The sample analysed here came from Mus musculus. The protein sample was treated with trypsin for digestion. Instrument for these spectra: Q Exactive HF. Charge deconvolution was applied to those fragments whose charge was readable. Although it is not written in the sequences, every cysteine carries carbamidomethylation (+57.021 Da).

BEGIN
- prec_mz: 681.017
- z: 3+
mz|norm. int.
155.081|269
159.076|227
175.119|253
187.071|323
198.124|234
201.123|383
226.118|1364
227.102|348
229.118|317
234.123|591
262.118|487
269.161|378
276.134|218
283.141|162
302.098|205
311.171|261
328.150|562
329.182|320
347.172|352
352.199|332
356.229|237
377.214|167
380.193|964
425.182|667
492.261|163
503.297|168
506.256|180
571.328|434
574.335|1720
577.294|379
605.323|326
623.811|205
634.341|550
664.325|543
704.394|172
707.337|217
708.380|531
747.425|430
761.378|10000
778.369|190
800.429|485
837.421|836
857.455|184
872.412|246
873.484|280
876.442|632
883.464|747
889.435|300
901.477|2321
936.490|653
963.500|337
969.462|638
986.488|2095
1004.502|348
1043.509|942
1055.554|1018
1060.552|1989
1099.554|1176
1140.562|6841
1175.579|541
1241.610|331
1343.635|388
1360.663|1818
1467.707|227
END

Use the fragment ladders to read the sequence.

With m/z 681.017 and charge 3+, the precursor has a neutral mass of 2040.029 Da.

The y ladder begins at 19.018 (water plus a proton) and is read from the C-terminus:
y1 175.119: +156.101 = R
y3 377.214: +202.095 = a gap, perhaps A + M, or T + T
y4 506.256: +129.042 = E
y5 577.294: +71.038 = A
y6 664.325: +87.031 = S
y7 761.378: +97.053 = P
y8 889.435: +128.057 = Q
y9 986.488: +97.053 = P
y10 1043.509: +57.021 = G
y11 1140.562: +97.053 = P
y12 1241.610: +101.048 = T
y14 1467.707: +226.097 = a gap, perhaps E + P
The last y ion falls 573.33 short of MH+, which corresponds to a gap of unknown composition

b ladder from the N-terminus, baseline proton = 1.007:
b? 356.229: +355.222 = a gap of unknown composition
b? 503.297: +147.068 = F
b? 574.335: +71.038 = A
b? 800.429: +226.094 = a gap, perhaps E + P
b? 901.477: +101.048 = T
b? 1055.554: +154.077 = a gap, perhaps G + P

Reading, N- to C-terminus: [gap 355.222]FA[gap 226.094]TPGPQPSAE[gap 202.095]R (unresolved stretches are given as masses).

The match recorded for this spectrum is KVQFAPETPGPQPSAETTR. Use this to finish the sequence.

355.222 Da is KVQ, whose residues add up to 355.222.
226.094 Da is PE, whose residues add up to 226.095.
202.095 Da is TT, whose residues add up to 202.095.
Calculated mass 2040.028 Da; observed 2040.029 Da.

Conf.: confident
Annotated peaks: 155.081 is internal PG | 159.076 is internal SA | 175.119 is y(1) | 198.124 is internal PQ-CO | 226.118 is internal PQ | 227.102 is internal PE | 276.134 is internal QF | 283.141 is internal GPQ | 328.150 is internal PET | 347.172 is internal QFA | 356.229 is b(3) | 377.214 is y(3) | 380.193 is internal PGPQ | 503.297 is b(4) | 506.256 is y(4) | 574.335 is b(5) | 577.294 is y(5) | 664.325 is y(6) | 761.378 is y(7) | 800.429 is b(7) | 872.412 is y(8)-NH3 | 873.484 is a(8) | 883.464 is b(8)-H2O | 889.435 is y(8) | 901.477 is b(8) | 969.462 is y(9)-NH3 | 986.488 is y(9) | 1043.509 is y(10) | 1055.554 is b(10) | 1140.562 is y(11) | 1241.610 is y(12) | 1467.707 is y(14)